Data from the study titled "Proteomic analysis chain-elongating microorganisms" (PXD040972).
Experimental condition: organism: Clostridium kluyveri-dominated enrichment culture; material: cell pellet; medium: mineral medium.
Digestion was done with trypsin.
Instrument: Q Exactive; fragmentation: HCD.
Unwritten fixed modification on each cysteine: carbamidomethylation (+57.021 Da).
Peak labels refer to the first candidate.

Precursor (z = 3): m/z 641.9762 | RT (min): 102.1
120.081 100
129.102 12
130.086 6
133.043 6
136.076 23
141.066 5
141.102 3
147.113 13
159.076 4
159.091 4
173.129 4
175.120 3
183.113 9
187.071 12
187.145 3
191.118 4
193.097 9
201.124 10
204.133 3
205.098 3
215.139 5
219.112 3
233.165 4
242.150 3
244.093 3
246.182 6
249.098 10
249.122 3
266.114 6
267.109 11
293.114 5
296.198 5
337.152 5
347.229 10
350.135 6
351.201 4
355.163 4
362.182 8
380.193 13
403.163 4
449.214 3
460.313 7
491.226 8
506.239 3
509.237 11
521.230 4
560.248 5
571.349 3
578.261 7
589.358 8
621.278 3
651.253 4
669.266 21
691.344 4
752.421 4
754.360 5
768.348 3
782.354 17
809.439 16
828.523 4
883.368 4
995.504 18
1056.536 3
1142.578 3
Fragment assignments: 147.113: y_1; 246.182: y_2; 347.229: y_3; 460.313: y_4; 589.358: y_5; 752.421: y_6; 809.439: y_7; 995.504: y_9; 1142.578: y_10; 267.109: b_2; 380.193: b_3; 509.237: b_4; 669.266: b_5; 782.354: b_6; 129.102: y_1-H2O; 130.086: y_1-NH3; 571.349: y_5-H2O; 249.098: b_2-H2O; 362.182: b_3-H2O; 491.226: b_4-H2O; 651.253: b_5-H2O; 754.360: a_6; 159.076: internal-GE-CO; 173.129: internal-TV-CO; 183.113: internal-TV-H2O; 187.071: internal-GE; 187.145: internal-LT-CO; 201.124: internal-TV; 205.098: internal-FG; 215.139: internal-LT; 244.093: internal-GEG; 293.114: internal-YE; 350.135: internal-EGY; 403.163: internal-LEC; 120.081: immonium F; 133.043: immonium C(cam); 136.076: immonium Y
Putative peptide: EHLECLFGEGYELTVK 0.99
Calculated monoisotopic mass: 1922.9084 Da
Precursor mass error: -0.9 ppm
Backbone bonds with an ion: 13 of 15
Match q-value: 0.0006